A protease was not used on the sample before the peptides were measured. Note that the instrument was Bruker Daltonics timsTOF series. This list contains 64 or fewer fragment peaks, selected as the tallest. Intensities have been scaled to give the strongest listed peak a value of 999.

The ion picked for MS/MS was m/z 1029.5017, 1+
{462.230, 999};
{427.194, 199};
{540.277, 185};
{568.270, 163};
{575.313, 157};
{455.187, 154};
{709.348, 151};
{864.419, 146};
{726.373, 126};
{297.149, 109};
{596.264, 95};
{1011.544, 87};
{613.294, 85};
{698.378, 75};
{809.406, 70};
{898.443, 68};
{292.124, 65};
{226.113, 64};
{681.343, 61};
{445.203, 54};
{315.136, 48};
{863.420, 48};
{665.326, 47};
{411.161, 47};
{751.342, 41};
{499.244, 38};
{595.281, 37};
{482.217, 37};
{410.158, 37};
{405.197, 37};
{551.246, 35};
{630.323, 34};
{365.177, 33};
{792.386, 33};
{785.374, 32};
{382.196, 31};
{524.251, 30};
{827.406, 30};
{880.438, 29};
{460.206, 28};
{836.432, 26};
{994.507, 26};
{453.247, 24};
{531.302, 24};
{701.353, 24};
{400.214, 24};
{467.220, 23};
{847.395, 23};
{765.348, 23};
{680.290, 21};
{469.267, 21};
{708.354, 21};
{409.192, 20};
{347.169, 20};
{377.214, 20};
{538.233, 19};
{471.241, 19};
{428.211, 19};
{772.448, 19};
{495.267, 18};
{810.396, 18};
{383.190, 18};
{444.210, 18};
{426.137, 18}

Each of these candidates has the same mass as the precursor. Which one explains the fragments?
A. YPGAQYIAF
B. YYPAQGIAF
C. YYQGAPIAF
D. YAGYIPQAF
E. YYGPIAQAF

The answer is D, YAGYIPQAF. b and y ions that find a matching peak: 2 for A, 2 for B, 4 for C, 8 for D and 3 for E.

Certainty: firm, 99%
Peak annotations: 226.113 [int PQ], 292.124 [b3], 297.149 [int PQA], 347.169 [y3-H2O], 365.177 [y3], 427.194 [a4], 445.203 [y4-NH3], 455.187 [b4], 462.230 [y4], 540.277 [a5], 568.270 [b5], 575.313 [y5], 665.326 [b6], 836.432 [a8], 847.395 [b8-NH3], 864.419 [b8]